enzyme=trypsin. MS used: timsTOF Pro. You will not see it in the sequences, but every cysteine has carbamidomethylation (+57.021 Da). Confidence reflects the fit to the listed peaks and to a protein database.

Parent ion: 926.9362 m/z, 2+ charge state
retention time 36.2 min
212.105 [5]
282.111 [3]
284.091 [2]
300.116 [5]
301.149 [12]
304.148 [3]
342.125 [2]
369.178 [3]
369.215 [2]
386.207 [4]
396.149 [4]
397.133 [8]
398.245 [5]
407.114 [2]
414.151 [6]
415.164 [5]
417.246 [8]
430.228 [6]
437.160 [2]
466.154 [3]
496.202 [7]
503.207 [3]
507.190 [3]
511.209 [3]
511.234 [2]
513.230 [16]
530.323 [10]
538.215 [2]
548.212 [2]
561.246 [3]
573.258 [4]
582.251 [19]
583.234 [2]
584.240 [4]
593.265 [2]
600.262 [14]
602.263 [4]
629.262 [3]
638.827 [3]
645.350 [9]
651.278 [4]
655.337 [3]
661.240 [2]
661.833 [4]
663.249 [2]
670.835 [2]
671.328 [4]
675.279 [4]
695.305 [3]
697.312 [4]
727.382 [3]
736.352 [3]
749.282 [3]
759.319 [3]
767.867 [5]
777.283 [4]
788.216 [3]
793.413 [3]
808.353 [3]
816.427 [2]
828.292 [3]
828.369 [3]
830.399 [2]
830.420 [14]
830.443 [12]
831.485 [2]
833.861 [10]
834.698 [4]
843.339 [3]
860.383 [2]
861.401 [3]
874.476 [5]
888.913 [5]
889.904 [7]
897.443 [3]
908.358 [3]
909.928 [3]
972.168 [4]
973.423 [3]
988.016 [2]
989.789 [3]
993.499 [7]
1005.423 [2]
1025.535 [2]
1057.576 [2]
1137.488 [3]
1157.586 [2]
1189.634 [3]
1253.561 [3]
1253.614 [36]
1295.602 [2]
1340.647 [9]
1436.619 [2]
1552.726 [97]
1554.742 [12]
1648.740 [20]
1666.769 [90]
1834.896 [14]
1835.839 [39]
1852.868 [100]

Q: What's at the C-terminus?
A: R, arginine.

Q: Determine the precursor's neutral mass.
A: A neutral mass of 1851.858 Da follows from (m/z − 1.00728) × 2.

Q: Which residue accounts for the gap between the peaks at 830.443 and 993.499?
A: The gap amounts to 163.056; the matching residue is tyrosine (Y) at residue mass 163.063.

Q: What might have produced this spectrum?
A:
1) SVNPDSPYYNADLLER | confident

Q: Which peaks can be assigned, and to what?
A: b3 (301.149) | y3 (417.246) | b5-NH3 (496.202) | b5 (513.230) | y4 (530.323) | b6-H2O (582.251) | b6-NH3 (583.234) | b6 (600.262) | y5 (645.350) | y11-H2O++ (661.833) | y11++ (670.835) | b7 (697.312) | y13-H2O++ (767.867) | y7 (830.443) | b8-NH3 (843.339) | b8 (860.383) | y8 (993.499) | b9-H2O (1005.423) | b10 (1137.488) | y10 (1253.614) | y11 (1340.647) | b13 (1436.619) | y13 (1552.726) | y14-H2O (1648.740) | y14 (1666.769) | precursor (1852.868)

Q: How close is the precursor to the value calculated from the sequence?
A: The calculated value is m/z 926.9392, and the resulting error is -3.3 ppm.

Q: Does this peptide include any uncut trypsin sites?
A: None present.